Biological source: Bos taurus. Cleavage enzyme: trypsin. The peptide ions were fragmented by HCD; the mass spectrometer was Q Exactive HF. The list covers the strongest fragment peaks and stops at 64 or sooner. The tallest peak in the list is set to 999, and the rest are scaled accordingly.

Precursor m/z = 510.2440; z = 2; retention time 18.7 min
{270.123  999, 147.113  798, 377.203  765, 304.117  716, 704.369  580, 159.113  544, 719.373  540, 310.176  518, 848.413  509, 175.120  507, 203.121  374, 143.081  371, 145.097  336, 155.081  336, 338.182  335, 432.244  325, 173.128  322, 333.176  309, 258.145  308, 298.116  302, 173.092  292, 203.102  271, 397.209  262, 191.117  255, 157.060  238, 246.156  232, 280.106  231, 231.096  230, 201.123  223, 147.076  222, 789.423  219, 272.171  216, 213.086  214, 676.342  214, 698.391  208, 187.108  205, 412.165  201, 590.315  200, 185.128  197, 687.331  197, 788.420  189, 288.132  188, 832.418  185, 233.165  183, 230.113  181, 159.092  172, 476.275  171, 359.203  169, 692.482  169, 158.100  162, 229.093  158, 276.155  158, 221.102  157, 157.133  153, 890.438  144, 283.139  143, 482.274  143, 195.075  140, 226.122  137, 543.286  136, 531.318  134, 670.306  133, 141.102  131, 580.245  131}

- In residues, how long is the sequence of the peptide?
  A total of 8 residues.

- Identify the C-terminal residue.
  Lysine [K].

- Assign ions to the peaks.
  y1 147.113
y3 377.203
y2-H2O 258.145
b2-H2O 298.116
b3-H2O 412.165
y5 590.315
y6-NH3 687.331
a2 288.132
imm. W 159.092
y4 476.275
y2 276.155
y7 890.438

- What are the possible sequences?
  EWNNVTEK
How sure: high, 99%
Probably co-isolated: ATEGMVVADK (2+), giving b2 173.092, y3 333.176, y4 432.244, y7 719.373, y8 848.413